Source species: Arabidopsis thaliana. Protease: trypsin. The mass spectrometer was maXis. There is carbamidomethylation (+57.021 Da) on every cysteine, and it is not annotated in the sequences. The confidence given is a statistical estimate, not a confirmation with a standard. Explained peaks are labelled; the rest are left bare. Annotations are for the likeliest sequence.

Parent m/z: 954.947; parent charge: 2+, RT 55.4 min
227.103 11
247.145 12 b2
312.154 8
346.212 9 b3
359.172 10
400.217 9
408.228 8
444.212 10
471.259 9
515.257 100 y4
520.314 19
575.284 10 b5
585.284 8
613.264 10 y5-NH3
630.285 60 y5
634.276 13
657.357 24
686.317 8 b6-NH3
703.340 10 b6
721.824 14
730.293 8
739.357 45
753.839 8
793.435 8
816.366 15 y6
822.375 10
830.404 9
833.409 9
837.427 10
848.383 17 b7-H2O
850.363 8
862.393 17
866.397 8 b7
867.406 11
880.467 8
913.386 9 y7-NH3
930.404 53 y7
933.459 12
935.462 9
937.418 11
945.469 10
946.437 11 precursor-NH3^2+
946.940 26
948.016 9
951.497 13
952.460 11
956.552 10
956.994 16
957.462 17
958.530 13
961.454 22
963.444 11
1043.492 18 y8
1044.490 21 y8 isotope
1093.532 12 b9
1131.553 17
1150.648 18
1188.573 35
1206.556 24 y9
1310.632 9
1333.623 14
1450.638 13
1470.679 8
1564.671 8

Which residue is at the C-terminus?
Residue: arginine (R).

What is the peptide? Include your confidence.
  VFVNDQYLNWDPENR | 99%

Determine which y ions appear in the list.
y4, y5, y6, y7, y8 and y9.

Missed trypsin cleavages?
No missed cleavages.

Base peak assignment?
m/z: 515.257 | Ion: y4 | Description: the last 4 residues (PENR), charge 1+